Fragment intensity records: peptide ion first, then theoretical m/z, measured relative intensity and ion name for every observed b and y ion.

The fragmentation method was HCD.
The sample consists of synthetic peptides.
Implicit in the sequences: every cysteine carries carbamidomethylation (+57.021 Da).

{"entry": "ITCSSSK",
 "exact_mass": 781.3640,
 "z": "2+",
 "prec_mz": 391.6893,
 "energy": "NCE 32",
 "mz_array": [669.287, 568.240, 408.209, 321.177, 234.145, 147.113, 215.139, 335.147, 284.623],
 "intensity_array": [100, 57, 32, 21, 17, 13, 12, 3, 1],
 "assignment": ["y6", "y5", "y4", "y3", "y2", "y1", "b2", "y6^2+", "y5^2+"]}

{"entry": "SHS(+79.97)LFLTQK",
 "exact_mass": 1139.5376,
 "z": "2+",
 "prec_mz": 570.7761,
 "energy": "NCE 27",
 "mz_array": [225.098, 916.454, 527.260, 376.219, 749.456, 147.113, 652.249, 636.372, 489.303, 765.333, 275.171, 392.097, 505.181, 866.381, 994.439],
 "intensity_array": [100, 53, 38, 35, 27, 24, 24, 23, 21, 21, 15, 9, 6, 5, 5],
 "assignment": ["b2", "y7", "y8^2+", "y3", "y6", "y1", "b5", "y5", "y4", "b6", "y2", "b3", "b4", "b7", "b8"]}

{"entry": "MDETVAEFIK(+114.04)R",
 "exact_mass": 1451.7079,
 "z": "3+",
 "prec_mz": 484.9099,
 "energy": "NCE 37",
 "mz_array": [677.409, 530.341, 417.257, 877.489, 806.452, 175.119, 247.075, 477.165, 976.557, 376.117, 576.233, 339.208, 1077.605, 265.674, 647.271, 403.730, 776.313],
 "intensity_array": [100, 83, 77, 71, 60, 44, 34, 20, 17, 14, 6, 5, 5, 3, 3, 2, 1],
 "assignment": ["y4", "y3", "y2", "y6", "y5", "y1", "b2", "b4", "y7", "b3", "b5", "y4^2+", "y8", "y3^2+", "b6", "y5^2+", "b7"]}

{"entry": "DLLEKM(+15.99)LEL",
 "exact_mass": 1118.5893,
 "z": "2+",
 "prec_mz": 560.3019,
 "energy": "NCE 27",
 "mz_array": [229.118, 891.486, 778.401, 132.102, 988.502, 859.459, 446.246, 342.202, 649.359, 746.375, 494.755, 471.245, 261.145, 373.691, 430.233, 599.340, 521.264],
 "intensity_array": [100, 66, 61, 51, 49, 47, 43, 30, 27, 24, 13, 10, 9, 6, 6, 6, 4],
 "assignment": ["b2", "y7", "y6", "y1", "b8", "b7", "y7^2+", "b3", "y5", "b6", "b8^2+", "b4", "y2", "b6^2+", "b7^2+", "b5", "y4"]}

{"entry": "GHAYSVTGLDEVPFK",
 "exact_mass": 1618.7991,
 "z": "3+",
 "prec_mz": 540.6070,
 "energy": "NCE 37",
 "mz_array": [391.234, 734.372, 266.125, 195.088, 516.220, 294.181, 147.113, 490.302, 615.289, 429.188, 619.345, 904.477, 773.358, 387.182, 847.456, 716.336, 1005.525, 358.672],
 "intensity_array": [100, 28, 25, 23, 21, 18, 15, 14, 11, 9, 9, 9, 7, 4, 4, 3, 3, 2],
 "assignment": ["y3", "y6", "b3", "b2", "b5", "y2", "y1", "y4", "b6", "b4", "y5", "y8", "b8", "b8^2+", "y7", "b7", "y9", "b7^2+"]}

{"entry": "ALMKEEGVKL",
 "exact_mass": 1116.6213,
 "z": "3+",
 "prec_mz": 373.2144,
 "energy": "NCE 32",
 "mz_array": [260.197, 802.467, 674.372, 132.102, 185.128, 401.737, 416.287, 467.257, 545.329, 933.507, 359.265, 523.799],
 "intensity_array": [100, 53, 52, 34, 27, 27, 27, 27, 20, 10, 5, 4],
 "assignment": ["y2", "y7", "y6", "y1", "b2", "y7^2+", "y4", "y8^2+", "y5", "y8", "y3", "y9^2+"]}

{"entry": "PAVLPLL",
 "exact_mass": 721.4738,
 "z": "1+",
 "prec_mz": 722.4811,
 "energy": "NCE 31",
 "mz_array": [268.166, 342.239, 169.097, 381.250, 455.323, 478.302, 245.186, 591.386],
 "intensity_array": [100, 45, 27, 25, 11, 9, 4, 4],
 "assignment": ["b3", "y3", "b2", "b4", "y4", "b5", "y2", "b6"]}

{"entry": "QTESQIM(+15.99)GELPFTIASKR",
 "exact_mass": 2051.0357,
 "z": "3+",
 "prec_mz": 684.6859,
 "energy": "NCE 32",
 "mz_array": [919.536, 460.272, 675.415, 461.283, 683.363, 822.483, 1032.620, 574.367, 1218.684, 516.814, 739.905, 175.119, 230.114, 609.846, 446.188, 1020.430, 574.247, 687.331, 847.451, 390.246, 803.935, 911.972, 1365.719, 1133.514],
 "intensity_array": [100, 35, 23, 14, 14, 14, 14, 12, 12, 8, 7, 6, 6, 6, 5, 5, 4, 4, 4, 2, 2, 2, 2, 1],
 "assignment": ["y8", "y8^2+", "y6", "y4", "y12^2+", "y7", "y9", "y5", "y11", "y9^2+", "y13^2+", "y1", "b2", "y11^2+", "b4", "b9", "b5", "b6", "y15^2+", "y3", "y14^2+", "y16^2+", "y12", "b10"]}

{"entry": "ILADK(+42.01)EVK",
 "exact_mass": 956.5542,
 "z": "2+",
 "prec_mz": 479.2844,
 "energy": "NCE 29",
 "mz_array": [731.393, 844.477, 227.175, 660.356, 545.329, 147.113, 422.742, 246.181, 375.224, 366.200, 298.213],
 "intensity_array": [100, 31, 23, 13, 11, 5, 5, 4, 4, 2, 1],
 "assignment": ["y6", "y7", "b2", "y5", "y4", "y1", "y7^2+", "y2", "y3", "y6^2+", "b3"]}

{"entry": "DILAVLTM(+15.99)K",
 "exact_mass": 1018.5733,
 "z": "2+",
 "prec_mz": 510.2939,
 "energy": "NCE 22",
 "mz_array": [229.118, 791.470, 678.385, 396.238, 607.348, 342.202, 508.280, 413.239, 395.196, 512.308, 625.392, 294.148, 147.113, 452.780, 726.440],
 "intensity_array": [100, 93, 87, 61, 58, 51, 40, 38, 23, 19, 6, 5, 3, 1, 1],
 "assignment": ["b2", "y7", "y6", "y7^2+", "y5", "b3", "y4", "b4", "y3", "b5", "b6", "y2", "y1", "y8^2+", "b7"]}

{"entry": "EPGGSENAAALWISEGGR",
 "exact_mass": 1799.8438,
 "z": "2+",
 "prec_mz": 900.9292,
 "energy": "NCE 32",
 "mz_array": [804.400, 1059.558, 988.521, 505.237, 917.484, 618.321, 1130.595, 1244.638, 289.162, 1373.681, 1574.756, 836.408, 418.204, 1460.713, 175.119, 428.178, 1517.734, 227.103, 742.300, 813.337, 884.374, 232.140, 671.263, 997.458, 341.146, 557.220, 1183.538],
 "intensity_array": [100, 93, 92, 78, 69, 61, 53, 52, 32, 21, 16, 13, 12, 12, 8, 6, 6, 4, 4, 4, 4, 2, 2, 2, 1, 1, 1],
 "assignment": ["y7", "y10", "y9", "y5", "y8", "y6", "y11", "y12", "y3", "y13", "y16", "y17^2+", "y4", "y14", "y1", "b5", "y15", "b2", "b8", "b9", "b10", "y2", "b7", "b11", "b4", "b6", "b12"]}

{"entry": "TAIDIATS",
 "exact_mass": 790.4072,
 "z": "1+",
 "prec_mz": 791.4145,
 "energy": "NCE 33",
 "mz_array": [401.203, 173.092, 286.176, 514.287, 585.324, 207.098, 278.135],
 "intensity_array": [100, 41, 17, 15, 8, 6, 3],
 "assignment": ["b4", "b2", "b3", "b5", "b6", "y2", "y3"]}

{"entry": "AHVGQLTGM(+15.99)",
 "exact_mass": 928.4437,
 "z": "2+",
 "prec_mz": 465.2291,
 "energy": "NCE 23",
 "mz_array": [223.075, 707.383, 606.336, 166.053, 324.122, 764.405, 493.252, 209.103, 437.206, 308.172, 721.355, 365.193, 354.195, 382.706, 622.286, 565.265],
 "intensity_array": [100, 61, 58, 56, 48, 37, 22, 15, 12, 11, 6, 4, 3, 3, 3, 1],
 "assignment": ["y2", "b7", "b6", "y1", "y3", "b8", "b5", "b2", "y4", "b3", "y7", "b4", "b7^2+", "b8^2+", "y6", "y5"]}